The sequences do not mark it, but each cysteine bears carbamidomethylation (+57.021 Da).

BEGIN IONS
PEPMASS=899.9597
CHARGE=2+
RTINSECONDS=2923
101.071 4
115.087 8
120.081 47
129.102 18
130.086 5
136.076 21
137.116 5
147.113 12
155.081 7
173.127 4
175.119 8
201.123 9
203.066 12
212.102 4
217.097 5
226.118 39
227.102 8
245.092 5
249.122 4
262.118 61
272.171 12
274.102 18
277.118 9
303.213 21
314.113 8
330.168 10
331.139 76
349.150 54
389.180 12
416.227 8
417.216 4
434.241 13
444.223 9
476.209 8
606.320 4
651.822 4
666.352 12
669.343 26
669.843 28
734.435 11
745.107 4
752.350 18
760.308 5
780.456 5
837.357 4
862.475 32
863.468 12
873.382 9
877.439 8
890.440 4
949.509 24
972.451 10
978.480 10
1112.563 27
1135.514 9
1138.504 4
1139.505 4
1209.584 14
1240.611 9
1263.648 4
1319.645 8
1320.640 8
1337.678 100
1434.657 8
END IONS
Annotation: imm(Q) at 101.071 | imm(F) at 120.081 | y1-H2O at 129.102 | y1-NH3 at 130.086 | imm(Y) at 136.076 | y1 at 147.113 | SL-CO internal at 173.127 | SL internal at 201.123 | PQ internal at 226.118 | b2-NH3 at 245.092 | TF internal at 249.122 | b2 at 262.118 | y2 at 303.213 | b3-H2O at 331.139 | b3 at 349.150 | PQY internal at 389.180 | b4-H2O at 444.223 | PQYS internal at 476.209 | y5 at 666.352 | y11(2+) at 669.343 | y11(2+) M+1 at 669.843 | y7 at 862.475 | y8 at 949.509 | y9 at 1112.563 | y10 at 1240.611 | y11-NH3 at 1320.640 | y11 at 1337.678
Matches:
1. FNSLPQYSPVTFDRK [near certain, 99%]
Modified residues: none
Monoisotopic mass: 1797.9050 Da
Bonds covered: 10 of 14
Source protein: HMG box transcription factor BBX (BBX, Q8WY36)
Residues: 697-711
Precursor neutral mass: 1797.905 Da

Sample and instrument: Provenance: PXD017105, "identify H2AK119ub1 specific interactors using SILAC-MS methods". The sample originates from Homo sapiens. The study seeks nuclear proteins that bind specifically to nucleosomes carrying H2A lysine 119 monoubiquitination. Immobilised unmodified H2A or H2AK119ub1 mononucleosomes were incubated with SILAC light or heavy 293T nuclear extracts, and the pull-downs were combined and analysed in forward and label-swapped reverse experiments, each in duplicate. Experimental condition: strain: HEK293T; material: nuclear extract pull-down; extract: mononucleosome pull-down, in-gel digest; bait: H2AK119ub1 mononucleosome and unmodified H2A mononucleosome mixed. Digested with trypsin. Setup: Q Exactive, HCD.